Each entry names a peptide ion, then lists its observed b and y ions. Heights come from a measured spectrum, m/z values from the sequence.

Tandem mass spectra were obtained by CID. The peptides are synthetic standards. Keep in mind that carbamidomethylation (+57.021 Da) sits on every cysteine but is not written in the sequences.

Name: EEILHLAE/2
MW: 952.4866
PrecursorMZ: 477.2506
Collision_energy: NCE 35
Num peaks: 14
148.060 43 y1
219.098 15 y2
259.092 4 b2
332.182 9 y3
348.208 19 y6 2+
372.177 3 b3
403.724 6 b7 2+
412.729 9 y7 2+
469.241 100 y4
582.325 29 y5
622.320 3 b5
695.409 18 y6
735.404 3 b6
806.441 16 b7

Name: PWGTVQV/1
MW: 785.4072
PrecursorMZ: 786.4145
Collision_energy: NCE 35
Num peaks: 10
246.145 4 y2
284.139 21 b2
341.161 31 b3
345.213 4 y3
442.208 34 b4
446.261 2 y4
503.282 8 y5
541.277 76 b5
669.336 100 b6
689.362 9 y6

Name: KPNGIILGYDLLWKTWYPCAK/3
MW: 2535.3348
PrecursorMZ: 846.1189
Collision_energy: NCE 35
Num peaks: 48
340.198 3 b3
378.181 6 y3
397.219 1 b4
412.692 3 y6 2+
463.215 2 y7 2+
475.233 64 y4
478.782 2 b9 2+
510.303 9 b5
527.263 15 y8 2+
536.295 8 b10 2+
592.837 7 b11 2+
620.303 26 y9 2+
623.388 12 b6
638.297 36 y5
649.379 8 b12 2+
676.845 11 y10 2+
733.387 83 y11 2+
736.472 20 b7
742.419 28 b13 2+
790.900 16 y12 2+
793.493 15 b8
806.466 24 b14 2+
824.376 82 y6
856.990 17 b15 2+
872.432 6 y13 2+
900.943 10 y14 2+
925.424 100 y7
950.030 19 b16 2+
956.556 10 b9
957.485 26 y15 2+
1014.027 47 y16 2+
1031.562 51 b17 2+
1053.519 50 y8
1070.569 9 y17 2+
1071.583 45 b10
1080.088 7 b18 2+
1099.079 24 y18 2+
1156.101 36 y19 2+
1160.103 10 b19 2+
1184.667 21 b11
1195.622 17 b20 2+
1204.627 46 y20 2+
1239.598 32 y9
1297.751 45 b12
1352.682 6 y10
1465.766 4 y11
1483.831 25 b13
1611.926 2 b14

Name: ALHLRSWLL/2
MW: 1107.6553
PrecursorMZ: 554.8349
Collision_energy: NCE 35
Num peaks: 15
245.186 4 y2
322.187 9 b3
431.265 3 y3
432.746 22 b7 2+
435.271 3 b4
462.774 79 y7 2+
489.288 100 b8 2+
519.316 3 y8 2+
591.373 5 b5
674.398 10 y5
678.405 3 b6
787.482 15 y6
864.484 13 b7
924.541 5 y7
977.568 4 b8

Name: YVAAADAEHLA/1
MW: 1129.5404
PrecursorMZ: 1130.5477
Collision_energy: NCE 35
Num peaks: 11
340.198 1 y3
540.278 3 y5
591.277 1 b6
655.305 3 y6
662.314 1 b7
726.342 3 y7
791.357 6 b8
797.379 3 y8
868.416 5 y9
928.416 42 b9
1041.500 100 b10

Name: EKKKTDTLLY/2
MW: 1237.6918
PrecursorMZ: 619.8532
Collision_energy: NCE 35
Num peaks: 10
295.165 15 y2
472.774 5 b8 2+
509.297 5 y4
514.335 5 b4
529.316 100 b9 2+
555.332 25 y9 2+
730.409 10 b6
853.467 10 y7
944.541 10 b8
981.562 10 y8

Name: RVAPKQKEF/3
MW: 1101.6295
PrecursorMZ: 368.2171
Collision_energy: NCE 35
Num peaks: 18
128.592 19 b2 2+
166.086 27 y1
256.177 9 b2
276.684 22 b5 2+
295.129 2 y2
327.214 100 b3
340.714 5 b6 2+
388.719 11 y6 2+
404.761 39 b7 2+
423.224 8 y3
424.267 18 b4
469.283 27 b8 2+
473.771 1 y8 2+
551.282 30 y4
552.362 35 b5
679.377 5 y5
680.420 7 b6
776.430 2 y6

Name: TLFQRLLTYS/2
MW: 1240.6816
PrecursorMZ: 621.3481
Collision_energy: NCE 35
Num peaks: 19
215.139 5 b2
269.113 21 y2
362.207 2 b3
370.161 23 y3
436.771 1 b7 2+
483.245 8 y4
487.295 8 b8 2+
490.266 4 b4
514.282 31 y8 2+
568.827 70 b9 2+
570.824 2 y9 2+
596.329 6 y5
646.367 9 b5
752.430 7 y6
759.451 18 b6
872.535 100 b7
880.489 8 y7
973.583 55 b8
1027.557 24 y8

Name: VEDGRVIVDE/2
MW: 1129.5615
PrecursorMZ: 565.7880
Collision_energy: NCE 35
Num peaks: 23
229.118 15 b2
263.087 48 y2
328.672 2 b6 2+
344.145 5 b3
362.156 22 y3
365.708 1 y6 2+
385.214 4 b7 2+
401.167 16 b4
434.748 5 b8 2+
451.733 8 y8 2+
475.240 8 y4
492.261 39 b9 2+
516.254 14 y9 2+
557.268 16 b5
574.308 2 y5
656.336 11 b6
730.409 8 y6
769.420 69 b7
787.431 7 y7
868.489 100 b8
902.458 56 y8
983.516 20 b9
1031.500 3 y9

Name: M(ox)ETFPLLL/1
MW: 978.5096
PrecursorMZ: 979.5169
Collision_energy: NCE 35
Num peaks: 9
358.270 3 y3
378.133 3 b3
455.323 72 y4
525.201 10 b4
602.391 16 y5
622.254 2 b5
703.439 7 y6
735.338 22 b6
848.422 100 b7

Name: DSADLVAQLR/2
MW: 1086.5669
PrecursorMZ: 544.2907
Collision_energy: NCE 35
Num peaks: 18
175.119 6 y1
203.066 3 b2
274.103 2 b3
288.203 18 y2
389.130 10 b4
416.262 26 y3
443.261 6 y8 2+
486.777 2 y9 2+
487.299 100 y4
502.214 35 b5
586.367 57 y5
601.283 51 b6
672.320 16 b7
699.451 15 y6
800.378 10 b8
814.478 14 y7
885.515 6 y8
913.463 10 b9